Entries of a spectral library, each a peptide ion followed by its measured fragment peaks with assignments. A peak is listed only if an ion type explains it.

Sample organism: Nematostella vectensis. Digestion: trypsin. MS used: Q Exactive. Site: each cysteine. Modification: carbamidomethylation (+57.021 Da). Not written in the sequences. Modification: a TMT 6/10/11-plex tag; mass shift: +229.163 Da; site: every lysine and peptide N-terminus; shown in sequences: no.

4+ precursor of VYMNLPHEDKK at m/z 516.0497
104.053|18 (M immonium)
110.071|33 (H immonium)
136.075|10 (Y immonium)
183.148|14 (int LP-CO)
207.123|9 (int PH-CO)
211.143|8 (int LP)
230.169|47 (intact tag)
235.118|18 (int PH)
246.090|3 (int MN)
301.243|7 (a1)
329.237|19 (b1)
376.274|20 (y1)
464.305|3 (a2)
492.300|38 (b2)
595.346|5 (a3)
623.340|40 (b3)
709.387|12 (a4)
733.530|32 (y2)
737.382|82 (b4)
822.470|8 (a5)
848.557|21 (y3)
850.466|16 (b5)
959.591|5 (y4-H2O)
977.599|56 (y4)
1031.089|9 (prec++)
1114.657|90 (y5)
1193.701|4 (y6-H2O)
1211.710|100 (y6)
Certainty: 99%

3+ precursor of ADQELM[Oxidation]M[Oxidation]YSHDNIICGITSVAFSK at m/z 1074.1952
110.071|75 (H immonium)
136.075|15 (Y immonium)
197.103|10 (int SH-CO)
225.097|9 (int SH)
230.170|82 (intact tag)
253.092|18 (int HD)
273.212|8 (a1)
301.206|15 (b1)
331.142|10 (int ICG)
340.124|9 (int SHD)
367.135|13 (int HDN)
376.275|51 (y1)
416.233|65 (b2)
454.167|9 (int SHDN)
463.307|79 (y2)
480.219|10 (int HDNI)
544.291|12 (b3)
610.374|68 (y3)
645.339|8 (a4)
673.334|33 (b4)
681.411|100 (y4)
758.422|10 (a5)
780.479|32 (y5)
786.418|37 (b5)
867.511|47 (y6)
869.453|20 (b6-CH4SO)
933.453|30 (b6)
968.559|77 (y7)
1016.489|17 (b7-CH4SO)
1081.639|12 (y8)
1138.665|40 (y9)
1266.584|15 (b9-CH4SO)
1298.694|53 (y10)
1403.638|11 (b10-CH4SO)
1411.779|33 (y11)
1518.669|51 (b11-CH4SO)
1582.667|20 (b11)
1632.712|98 (b12-CH4SO)
1668.713|12 (a12)
1696.709|47 (b12)
1745.795|47 (b13-CH4SO)
1781.798|16 (a13)
1809.792|21 (b13)
1858.878|15 (b14-CH4SO)
1922.878|8 (b14)
Certainty: 99%

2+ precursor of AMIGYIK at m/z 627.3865
136.075|39 (Y immonium)
230.169|100 (intact tag)
273.210|13 (a1)
301.206|34 (b1)
376.274|36 (y1)
404.250|7 (a2)
432.246|33 (b2)
489.357|13 (y2)
545.329|14 (b3)
602.350|8 (b4)
652.420|4 (y3)
709.441|17 (y4)
737.418|5 (a5)
765.415|9 (b5)
822.526|4 (y5)
953.563|4 (y6)
Certainty: 99%

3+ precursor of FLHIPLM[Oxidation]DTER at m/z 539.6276
102.055|2 (E immonium)
110.071|100 (H immonium)
112.087|3 (R-NH3 immonium)
120.081|9 (F immonium)
158.092|6 (y1-NH3)
175.118|26 (y1)
183.148|28 (int IP-CO)
211.143|9 (int IP)
230.169|27 (intact tag)
304.160|2 (y2)
349.243|5 (a1)
370.735|2 (b4++)
377.237|28 (b1)
405.208|21 (y3)
462.326|11 (a2)
490.321|90 (b2)
520.235|6 (y4)
599.384|33 (a3)
603.271|18 (y5-CH4SO)
627.379|88 (b3)
667.268|13 (y5)
712.465|4 (a4)
716.355|17 (y6-CH4SO)
740.459|4 (b4)
780.352|7 (y6)
813.407|59 (y7-CH4SO)
877.405|25 (y7)
Certainty: 99%